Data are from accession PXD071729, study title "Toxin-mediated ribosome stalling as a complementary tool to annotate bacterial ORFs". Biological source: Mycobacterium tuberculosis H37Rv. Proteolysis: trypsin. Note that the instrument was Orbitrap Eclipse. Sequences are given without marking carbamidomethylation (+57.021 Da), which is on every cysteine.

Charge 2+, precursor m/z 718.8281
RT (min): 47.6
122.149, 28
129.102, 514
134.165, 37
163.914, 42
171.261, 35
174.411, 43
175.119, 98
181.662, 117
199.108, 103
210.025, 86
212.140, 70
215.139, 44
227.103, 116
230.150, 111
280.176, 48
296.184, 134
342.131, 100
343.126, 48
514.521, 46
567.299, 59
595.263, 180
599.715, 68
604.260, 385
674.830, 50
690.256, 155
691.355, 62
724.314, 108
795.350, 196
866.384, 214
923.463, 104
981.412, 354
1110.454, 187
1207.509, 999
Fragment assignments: 175.119 -> y_1, 595.263 -> y_5, 724.314 -> y_6, 795.350 -> y_7, 866.384 -> y_8, 981.412 -> y_9, 1110.454 -> y_10, 1207.509 -> y_11, 604.260 -> y_11²⁺, 230.150 -> b_2, 212.140 -> b_2-H2O, 199.108 -> int. PE-CO, 227.103 -> int. PE, 342.131 -> int. PED
Proposed sequence: TKPEDAAESMAMR
Reliability: 0.99
Also possible: n/a
Modifications: none; Explained intensity: 65%; Species: Mycobacterium tuberculosis